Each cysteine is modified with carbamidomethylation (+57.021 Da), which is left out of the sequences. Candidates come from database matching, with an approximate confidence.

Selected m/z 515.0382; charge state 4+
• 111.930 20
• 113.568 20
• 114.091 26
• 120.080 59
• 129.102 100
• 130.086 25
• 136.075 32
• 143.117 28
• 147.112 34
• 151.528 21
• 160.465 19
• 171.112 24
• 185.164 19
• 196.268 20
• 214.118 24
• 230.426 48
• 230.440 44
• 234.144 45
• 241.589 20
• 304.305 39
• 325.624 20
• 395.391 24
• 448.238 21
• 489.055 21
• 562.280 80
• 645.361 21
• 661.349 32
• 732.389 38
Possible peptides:
* KLCIPEKTEILAVNVDSK (90%)
Modified residues: only the fixed ones; Error: -0.1 ppm; Intensity explained: 40%; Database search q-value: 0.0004; Protein: E3 ubiquitin-protein ligase UBR5 (UBR5, O95071); Taxon: Homo sapiens; Precursor neutral mass: 2056.124 Da; Stretches of unproven order: K1-L11, V15-D16
Matched peaks:
129.102  y1-H2O
130.086  y1-NH3
147.112  y1
234.144  y2
448.238  y4
562.280  y5
661.349  y6
732.389  y7

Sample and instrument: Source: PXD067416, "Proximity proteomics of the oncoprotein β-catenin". The biological material was derived from Homo sapiens. Sample details: strain: HEK293T; material: cells, streptavidin pull-down of biotinylated proteins; treatment: biotin; dose: 500 µM biotin; time: 0.5 h biotin labelling; medium: DMEM with 10% fetal bovine serum. The protease here was trypsin. The instrument in this experiment was LTQ Orbitrap Velos; ions were fragmented by HCD.